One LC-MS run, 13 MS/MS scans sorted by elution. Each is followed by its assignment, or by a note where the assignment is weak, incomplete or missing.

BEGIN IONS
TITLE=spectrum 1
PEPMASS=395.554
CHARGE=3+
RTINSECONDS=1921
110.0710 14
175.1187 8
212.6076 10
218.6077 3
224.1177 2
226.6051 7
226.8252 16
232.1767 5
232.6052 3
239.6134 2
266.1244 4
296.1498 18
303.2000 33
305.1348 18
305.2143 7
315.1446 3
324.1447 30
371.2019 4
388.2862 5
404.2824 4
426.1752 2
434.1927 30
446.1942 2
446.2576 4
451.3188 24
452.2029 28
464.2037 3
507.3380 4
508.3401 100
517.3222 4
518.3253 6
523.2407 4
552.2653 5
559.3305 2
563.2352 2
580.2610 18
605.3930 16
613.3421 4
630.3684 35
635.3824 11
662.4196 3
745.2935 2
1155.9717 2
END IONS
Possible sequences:
* HWQAGPGK[TMTpro], probability 99%
PTMs: a TMTpro tag on K8; Bonds covered: 6 of 7; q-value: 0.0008; Residues whose order the peaks leave open: H1-W2
Ion assignments: y1 = 451.3188 | y2 = 508.3401 | y3 = 605.3930 | y3^2+ = 303.2000 | y4 = 662.4196 | b2 = 324.1447 | b3 = 452.2029 | b3^2+ = 226.6051 | b4 = 523.2407 | b5 = 580.2610 | b3-H2O = 434.1927 | b5-NH3 = 563.2352 | a2 = 296.1498 | a5 = 552.2653 | internal WQ = 315.1446 | Imm-H = 110.0710 | cleaved tag = 305.2143

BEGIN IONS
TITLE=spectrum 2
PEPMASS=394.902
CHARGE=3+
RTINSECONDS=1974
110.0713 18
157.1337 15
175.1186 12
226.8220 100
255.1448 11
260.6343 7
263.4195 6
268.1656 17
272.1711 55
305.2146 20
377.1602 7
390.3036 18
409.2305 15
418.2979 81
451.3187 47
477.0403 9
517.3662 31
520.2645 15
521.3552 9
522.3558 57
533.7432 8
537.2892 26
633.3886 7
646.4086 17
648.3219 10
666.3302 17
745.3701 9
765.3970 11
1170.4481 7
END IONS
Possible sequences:
* [TMTpro]-LVQ[Deamidated]QHPR, probability 99%
PTMs: a TMTpro tag on the N-terminus and deamidation on Q3; Bonds covered: 6 of 6; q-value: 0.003; Residues whose order the peaks leave open: none
Ion assignments: y1 = 175.1186 | y2 = 272.1711 | y3 = 409.2305 | y4 = 537.2892 | y5 = 666.3302 | y6 = 765.3970 | b1 = 418.2979 | b2 = 517.3662 | b3 = 646.4086 | y2-NH3 = 255.1448 | y4-NH3 = 520.2645 | y4-NH3^2+ = 260.6343 | a1 = 390.3036 | Imm-H = 110.0713 | cleaved tag = 305.2146

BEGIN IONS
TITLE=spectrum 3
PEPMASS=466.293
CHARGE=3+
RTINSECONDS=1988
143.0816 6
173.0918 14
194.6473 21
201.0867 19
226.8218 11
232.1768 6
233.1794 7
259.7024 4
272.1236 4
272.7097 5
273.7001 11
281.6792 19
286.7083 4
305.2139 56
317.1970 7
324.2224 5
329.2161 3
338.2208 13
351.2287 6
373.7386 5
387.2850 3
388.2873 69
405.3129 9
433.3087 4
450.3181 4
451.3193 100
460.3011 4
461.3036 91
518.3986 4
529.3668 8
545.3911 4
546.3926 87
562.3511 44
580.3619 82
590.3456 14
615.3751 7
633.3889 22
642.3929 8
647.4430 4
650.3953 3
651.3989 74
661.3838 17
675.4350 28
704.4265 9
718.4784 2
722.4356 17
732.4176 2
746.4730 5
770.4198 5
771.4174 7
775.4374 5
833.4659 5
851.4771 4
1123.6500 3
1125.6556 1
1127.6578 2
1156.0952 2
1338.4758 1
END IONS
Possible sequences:
* LK[TMTpro]EAAEK[TMTpro], probability 99%
PTMs: a TMTpro tag on K2 and a TMTpro tag on K7; Bonds covered: 6 of 6; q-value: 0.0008; Residues whose order the peaks leave open: none
Ion assignments: y1 = 451.3193 | y2 = 580.3619 | y3 = 651.3989 | y4 = 722.4356 | y5 = 851.4771 | y6^2+ = 642.3929 | b2 = 546.3926 | b2^2+ = 273.7001 | b3 = 675.4350 | b3^2+ = 338.2208 | b4 = 746.4730 | b4^2+ = 373.7386 | y1-H2O = 433.3087 | y2-H2O = 562.3511 | y2-H2O^2+ = 281.6792 | y3-H2O = 633.3889 | y3-H2O^2+ = 317.1970 | y4-H2O = 704.4265 | y5-H2O = 833.4659 | b2-NH3 = 529.3668 | b3-H2O^2+ = 329.2161 | a2 = 518.3986 | a3 = 647.4430 | a4 = 718.4784 | internal AA = 143.0816 | internal EA-CO = 173.0918 | internal EA = 201.0867 | internal EAA = 272.1236 | cleaved tag = 305.2139

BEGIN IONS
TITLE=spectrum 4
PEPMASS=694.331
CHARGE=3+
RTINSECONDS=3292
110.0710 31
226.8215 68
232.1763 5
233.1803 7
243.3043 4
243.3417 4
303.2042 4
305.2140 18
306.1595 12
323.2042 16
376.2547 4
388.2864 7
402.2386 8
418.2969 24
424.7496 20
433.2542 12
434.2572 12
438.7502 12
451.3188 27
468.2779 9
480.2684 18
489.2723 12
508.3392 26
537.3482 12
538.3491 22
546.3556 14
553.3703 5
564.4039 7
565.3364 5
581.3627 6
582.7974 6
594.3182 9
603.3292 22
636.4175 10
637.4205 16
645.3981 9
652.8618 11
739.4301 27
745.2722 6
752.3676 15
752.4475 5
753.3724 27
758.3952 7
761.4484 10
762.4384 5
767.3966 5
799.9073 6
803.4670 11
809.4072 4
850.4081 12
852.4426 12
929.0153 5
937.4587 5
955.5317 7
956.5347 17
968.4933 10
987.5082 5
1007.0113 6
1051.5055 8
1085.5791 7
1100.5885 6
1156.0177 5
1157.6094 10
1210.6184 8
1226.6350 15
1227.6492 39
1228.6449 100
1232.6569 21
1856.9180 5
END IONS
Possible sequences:
* [TMTpro]-YITGHTLDVN[Deamidated]GGM[Oxidation]HMN, probability 35%
Ion assignments: b1 = 468.2779 | b2 = 581.3627 | b4 = 739.4301 | b5^2+ = 438.7502 | b6^2+ = 489.2723 | b8^2+ = 603.3292 | b9^2+ = 652.8618 | b12^2+ = 767.3966 | b6-H2O^2+ = 480.2684 | b8-H2O^2+ = 594.3182 | b12-H2O^2+ = 758.3952 | a2 = 553.3703 | Imm-H = 110.0710 | cleaved tag = 305.2140

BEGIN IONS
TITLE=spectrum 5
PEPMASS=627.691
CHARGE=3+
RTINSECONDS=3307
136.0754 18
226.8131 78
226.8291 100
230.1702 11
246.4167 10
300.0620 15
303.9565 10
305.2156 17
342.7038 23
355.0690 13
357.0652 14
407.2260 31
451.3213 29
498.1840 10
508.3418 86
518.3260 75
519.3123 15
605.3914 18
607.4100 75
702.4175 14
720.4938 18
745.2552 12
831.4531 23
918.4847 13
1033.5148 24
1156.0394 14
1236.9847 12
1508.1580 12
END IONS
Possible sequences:
* [TMTpro]-VNPSQ[Deamidated]SDQIVGK[TMTpro], probability 95%
PTMs: a TMTpro tag on the N-terminus, deamidation on Q5 and a TMTpro tag on K12; Bonds covered: 9 of 11; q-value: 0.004; Residues whose order the peaks leave open: V1-N2, P3-S4
Ion assignments: y1 = 451.3213 | y2 = 508.3418 | y3 = 607.4100 | y4 = 720.4938 | b2 = 518.3260 | b4 = 702.4175 | b5 = 831.4531 | b6 = 918.4847 | b7 = 1033.5148 | cleaved tag = 305.2156

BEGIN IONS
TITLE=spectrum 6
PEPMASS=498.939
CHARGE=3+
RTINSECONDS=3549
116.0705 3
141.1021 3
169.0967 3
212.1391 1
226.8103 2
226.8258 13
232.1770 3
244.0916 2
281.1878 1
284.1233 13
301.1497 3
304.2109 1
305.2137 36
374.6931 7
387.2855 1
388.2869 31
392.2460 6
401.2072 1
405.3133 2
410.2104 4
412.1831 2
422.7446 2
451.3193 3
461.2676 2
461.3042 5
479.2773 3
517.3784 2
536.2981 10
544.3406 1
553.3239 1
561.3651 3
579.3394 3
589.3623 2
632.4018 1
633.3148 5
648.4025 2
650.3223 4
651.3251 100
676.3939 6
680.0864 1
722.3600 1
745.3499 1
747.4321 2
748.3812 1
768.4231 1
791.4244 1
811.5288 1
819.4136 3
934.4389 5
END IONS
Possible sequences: none found

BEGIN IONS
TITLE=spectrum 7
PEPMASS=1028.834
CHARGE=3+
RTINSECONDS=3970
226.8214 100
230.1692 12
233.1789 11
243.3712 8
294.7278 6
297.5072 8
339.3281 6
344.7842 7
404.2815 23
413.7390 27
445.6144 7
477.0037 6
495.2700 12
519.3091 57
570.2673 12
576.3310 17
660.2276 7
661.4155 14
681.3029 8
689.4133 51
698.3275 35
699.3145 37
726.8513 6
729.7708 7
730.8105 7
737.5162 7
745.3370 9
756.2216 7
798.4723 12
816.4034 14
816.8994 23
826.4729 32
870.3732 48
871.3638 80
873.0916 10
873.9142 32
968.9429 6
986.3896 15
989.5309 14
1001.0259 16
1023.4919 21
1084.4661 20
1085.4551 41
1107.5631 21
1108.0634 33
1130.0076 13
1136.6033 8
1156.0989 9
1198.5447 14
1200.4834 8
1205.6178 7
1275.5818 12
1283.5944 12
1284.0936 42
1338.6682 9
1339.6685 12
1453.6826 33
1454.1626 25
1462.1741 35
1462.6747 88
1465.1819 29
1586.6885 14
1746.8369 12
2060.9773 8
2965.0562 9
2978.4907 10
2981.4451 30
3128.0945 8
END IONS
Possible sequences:
* [TMTpro]-VDGLHYFSDNK[TMTpro]DVDGDQ[Deamidated]TYMR, probability 65%
* [TMTpro]-VDGLHYFSDN[Deamidated]K[TMTpro]DVDGDQTYMR, probability 25%
Ion assignments (best match): y4 = 570.2673 | y5 = 699.3145 | y7 = 871.3638 | y8 = 986.3896 | y9 = 1085.4551 | y10 = 1200.4834 | y11^2+ = 816.8994 | y12 = 1746.8369 | y12^2+ = 873.9142 | y16^2+ = 1130.0076 | y17^2+ = 1198.5447 | y19^2+ = 1283.5944 | b1 = 404.2815 | b2 = 519.3091 | b3 = 576.3310 | b4 = 689.4133 | b5 = 826.4729 | b5^2+ = 413.7390 | b6 = 989.5309 | b6^2+ = 495.2700 | b7 = 1136.6033 | b9 = 1338.6682 | b10^2+ = 726.8513 | b14^2+ = 1107.5631 | y5-H2O = 681.3029 | b8-H2O = 1205.6178 | a4 = 661.4155 | a5 = 798.4723 | b14^2+ isotope = 1108.0634 | b9 isotope = 1339.6685

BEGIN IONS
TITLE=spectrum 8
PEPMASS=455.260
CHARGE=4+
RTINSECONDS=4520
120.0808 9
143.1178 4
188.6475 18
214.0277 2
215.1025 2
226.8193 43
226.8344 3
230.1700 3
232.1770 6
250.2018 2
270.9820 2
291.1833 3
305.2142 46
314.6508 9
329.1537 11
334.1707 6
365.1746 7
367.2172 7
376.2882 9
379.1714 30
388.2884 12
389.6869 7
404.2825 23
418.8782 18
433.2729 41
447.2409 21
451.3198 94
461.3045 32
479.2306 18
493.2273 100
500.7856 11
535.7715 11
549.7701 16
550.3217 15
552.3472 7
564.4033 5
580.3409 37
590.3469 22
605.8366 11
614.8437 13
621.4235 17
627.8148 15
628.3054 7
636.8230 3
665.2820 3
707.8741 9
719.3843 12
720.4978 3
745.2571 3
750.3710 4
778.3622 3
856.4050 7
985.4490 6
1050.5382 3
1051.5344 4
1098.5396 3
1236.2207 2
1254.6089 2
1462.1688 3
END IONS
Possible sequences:
* [TMTpro]-VGEEVEIVGIK[TMTpro] with a calcium ion in place of two protons (+37.947 Da) (unlocalised), probability 90%
Ion assignments: y1 = 451.3198 | y2 = 564.4033 | y3 = 621.4235 | y4 = 720.4978 | y6^2+ = 500.7856 | y7^2+ = 550.3217 | y8^2+ = 614.8437 | y10^2+ = 707.8741 | b1 = 404.2825 | b2 = 461.3045 | b3 = 590.3469 | b4 = 719.3843 | b6 = 985.4490 | b7 = 1098.5396 | b9 = 1254.6089 | y8-H2O^2+ = 605.8366 | a1 = 376.2882 | cleaved tag = 305.2142

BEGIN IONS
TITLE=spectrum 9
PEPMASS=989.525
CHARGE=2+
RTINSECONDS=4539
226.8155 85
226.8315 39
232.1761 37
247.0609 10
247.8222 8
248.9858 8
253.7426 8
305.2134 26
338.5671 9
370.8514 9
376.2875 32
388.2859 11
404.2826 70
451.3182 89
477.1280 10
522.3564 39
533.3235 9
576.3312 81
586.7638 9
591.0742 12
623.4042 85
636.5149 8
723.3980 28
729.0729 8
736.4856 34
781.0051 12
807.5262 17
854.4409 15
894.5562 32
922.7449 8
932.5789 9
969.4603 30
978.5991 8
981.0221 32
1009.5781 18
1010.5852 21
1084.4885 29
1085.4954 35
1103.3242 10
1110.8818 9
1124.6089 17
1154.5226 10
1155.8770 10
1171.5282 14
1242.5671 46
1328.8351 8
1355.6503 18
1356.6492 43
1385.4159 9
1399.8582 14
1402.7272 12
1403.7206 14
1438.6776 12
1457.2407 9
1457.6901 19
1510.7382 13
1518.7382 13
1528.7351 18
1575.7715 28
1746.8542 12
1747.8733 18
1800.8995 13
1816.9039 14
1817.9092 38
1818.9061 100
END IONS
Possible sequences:
* [TMTpro]-VGN[Deamidated]FMDDSAITAK[TMTpro], probability 98%
PTMs: a TMTpro tag on the N-terminus, deamidation on N3 and a TMTpro tag on K13; Bonds covered: 11 of 12; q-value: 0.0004; Residues whose order the peaks leave open: G2-N3
Ion assignments: y1 = 451.3182 | y2 = 522.3564 | y3 = 623.4042 | y4 = 736.4856 | y5 = 807.5262 | y6 = 894.5562 | y7 = 1009.5781 | y8 = 1124.6089 | y10 = 1402.7272 | b1 = 404.2826 | b3 = 576.3312 | b4 = 723.3980 | b5 = 854.4409 | b6 = 969.4603 | b7 = 1084.4885 | b8 = 1171.5282 | b9 = 1242.5671 | b10 = 1355.6503 | b11-H2O = 1438.6776 | a1 = 376.2875 | parent-NH3^2+ = 981.0221 | cleaved tag = 305.2134 | y7 isotope = 1010.5852 | b7 isotope = 1085.4954 | y10 isotope = 1403.7206

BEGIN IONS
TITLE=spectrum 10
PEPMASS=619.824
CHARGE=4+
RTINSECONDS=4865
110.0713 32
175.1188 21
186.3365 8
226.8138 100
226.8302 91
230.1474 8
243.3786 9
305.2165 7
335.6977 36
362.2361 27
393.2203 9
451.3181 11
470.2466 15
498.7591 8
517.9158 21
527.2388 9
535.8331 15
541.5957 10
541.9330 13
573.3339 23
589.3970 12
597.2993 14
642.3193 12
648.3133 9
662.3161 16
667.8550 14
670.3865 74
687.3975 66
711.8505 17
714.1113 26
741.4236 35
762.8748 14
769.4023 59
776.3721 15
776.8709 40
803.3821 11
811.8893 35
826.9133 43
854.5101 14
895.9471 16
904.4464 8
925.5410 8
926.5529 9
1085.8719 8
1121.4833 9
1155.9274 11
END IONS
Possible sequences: no confident match

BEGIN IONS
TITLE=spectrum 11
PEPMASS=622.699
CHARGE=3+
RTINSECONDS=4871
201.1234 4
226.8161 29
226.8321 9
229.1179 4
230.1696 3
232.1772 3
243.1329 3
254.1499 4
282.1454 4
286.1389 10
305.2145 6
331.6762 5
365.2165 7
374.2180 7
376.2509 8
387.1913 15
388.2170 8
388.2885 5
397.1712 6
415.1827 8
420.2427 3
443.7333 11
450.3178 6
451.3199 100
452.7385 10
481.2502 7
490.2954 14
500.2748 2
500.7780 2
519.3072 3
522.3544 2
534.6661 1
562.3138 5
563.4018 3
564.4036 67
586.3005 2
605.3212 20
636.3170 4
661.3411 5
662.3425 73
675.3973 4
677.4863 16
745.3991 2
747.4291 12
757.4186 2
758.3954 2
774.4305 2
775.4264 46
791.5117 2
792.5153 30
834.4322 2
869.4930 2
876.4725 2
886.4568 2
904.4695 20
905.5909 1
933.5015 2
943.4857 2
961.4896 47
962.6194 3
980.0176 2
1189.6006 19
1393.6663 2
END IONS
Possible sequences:
* [TMTpro]-ANN[Deamidated]GIEGIDLLK[TMTpro], probability 98%
PTMs: a TMTpro tag on the N-terminus, deamidation on N3 and a TMTpro tag on K12; Bonds covered: 11 of 11; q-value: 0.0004; Residues whose order the peaks leave open: none
Ion assignments: y1 = 451.3199 | y2 = 564.4036 | y3 = 677.4863 | y4 = 792.5153 | y5 = 905.5909 | y6 = 962.6194 | b1 = 376.2509 | b2 = 490.2954 | b3 = 605.3212 | b4 = 662.3425 | b5 = 775.4264 | b6 = 904.4695 | b7 = 961.4896 | b9 = 1189.6006 | b5-H2O = 757.4186 | b5-NH3 = 758.3954 | b6-H2O = 886.4568 | b7-H2O = 943.4857 | a5 = 747.4291 | a6 = 876.4725 | a7 = 933.5015 | internal ID-CO = 201.1234 | internal ID = 229.1179 | internal IE = 243.1329 | internal N[Deamidated]GI = 286.1389 | internal N[Deamidated]GIE = 415.1827 | cleaved tag = 305.2145

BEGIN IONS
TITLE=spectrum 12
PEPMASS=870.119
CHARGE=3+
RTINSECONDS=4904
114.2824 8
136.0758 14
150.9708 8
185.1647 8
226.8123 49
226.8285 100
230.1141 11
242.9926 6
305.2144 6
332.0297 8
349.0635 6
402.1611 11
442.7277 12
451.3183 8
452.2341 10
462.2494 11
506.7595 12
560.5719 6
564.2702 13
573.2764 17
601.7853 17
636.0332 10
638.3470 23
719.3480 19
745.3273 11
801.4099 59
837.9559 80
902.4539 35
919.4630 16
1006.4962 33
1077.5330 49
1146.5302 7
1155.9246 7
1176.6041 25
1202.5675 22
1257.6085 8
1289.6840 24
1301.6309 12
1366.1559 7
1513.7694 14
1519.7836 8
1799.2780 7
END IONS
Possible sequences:
* [TMTpro]-GEFYTQDGVLVASTVQEGVM[Oxidation]R picked at isotope +2, probability 60%
Ion assignments: b3 = 638.3470 | b4 = 801.4099 | b5 = 902.4539 | b8 = 1202.5675 | b9 = 1301.6309 | b11 = 1513.7694 | internal TQDG = 402.1611 | Imm-Y = 136.0758 | cleaved tag = 305.2144

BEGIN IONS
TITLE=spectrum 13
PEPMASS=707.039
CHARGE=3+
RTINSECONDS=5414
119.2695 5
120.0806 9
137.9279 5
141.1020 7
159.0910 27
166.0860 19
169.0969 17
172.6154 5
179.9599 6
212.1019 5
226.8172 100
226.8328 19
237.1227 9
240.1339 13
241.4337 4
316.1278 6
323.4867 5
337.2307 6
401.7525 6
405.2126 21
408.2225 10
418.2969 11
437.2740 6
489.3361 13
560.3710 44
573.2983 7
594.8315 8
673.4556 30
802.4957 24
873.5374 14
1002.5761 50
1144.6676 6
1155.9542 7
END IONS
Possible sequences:
* [TMTpro]-LAAIEAEWETQPAPAAF, probability 99%
PTMs: a TMTpro tag on the N-terminus; Bonds covered: 11 of 16; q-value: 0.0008; Residues whose order the peaks leave open: W8-Q11, P12-A13, P14-A15
Ion assignments: y1 = 166.0860 | y2 = 237.1227 | y4 = 405.2126 | y6 = 573.2983 | b1 = 418.2969 | b2 = 489.3361 | b3 = 560.3710 | b4 = 673.4556 | b5 = 802.4957 | b6 = 873.5374 | b7 = 1002.5761 | internal PA-CO = 141.1020 | internal PA = 169.0969 | internal APA = 240.1339 | internal EW = 316.1278 | internal PAPAA = 408.2225 | Imm-F = 120.0806 | Imm-W = 159.0910

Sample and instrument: The digestion used trypsin. Measured on Orbitrap Fusion Lumos.